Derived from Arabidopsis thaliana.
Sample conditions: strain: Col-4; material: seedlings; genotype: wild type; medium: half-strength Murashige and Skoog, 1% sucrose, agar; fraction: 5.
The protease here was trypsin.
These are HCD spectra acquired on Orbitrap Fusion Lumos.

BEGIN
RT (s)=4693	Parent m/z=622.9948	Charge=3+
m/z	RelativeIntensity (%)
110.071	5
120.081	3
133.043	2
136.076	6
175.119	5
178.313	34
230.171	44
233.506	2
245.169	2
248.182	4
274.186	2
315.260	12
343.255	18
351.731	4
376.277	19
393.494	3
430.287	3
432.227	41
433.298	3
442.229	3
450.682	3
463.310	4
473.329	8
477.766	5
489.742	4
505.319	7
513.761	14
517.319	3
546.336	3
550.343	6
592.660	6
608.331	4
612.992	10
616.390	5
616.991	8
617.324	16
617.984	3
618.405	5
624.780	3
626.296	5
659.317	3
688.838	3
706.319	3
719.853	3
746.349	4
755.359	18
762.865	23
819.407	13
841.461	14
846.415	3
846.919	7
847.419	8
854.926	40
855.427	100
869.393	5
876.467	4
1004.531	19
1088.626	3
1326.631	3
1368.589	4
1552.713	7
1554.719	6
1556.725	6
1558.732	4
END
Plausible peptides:
* [TMT6plex]-ISSVLC[Carbamidomethyl]DYQSSK[TMT6plex] and a sodium ion in place of a proton (+21.982 Da), position not fixed by the fragments	highly likely, 90%
Labelled peaks:
m/z 133.043: C(cam) immonium
m/z 136.076: Y immonium
m/z 230.171: tag ion
m/z 315.260: a1
m/z 343.255: b1
m/z 376.277: y1
m/z 430.287: b2
m/z 463.310: y2
m/z 489.742: y6++
m/z 517.319: b3
m/z 550.343: y3
m/z 616.390: b4
m/z 616.991: parent-H2O+++
m/z 617.324: parent-NH3+++
m/z 626.296: y8++
m/z 762.865: y11++
m/z 841.461: y5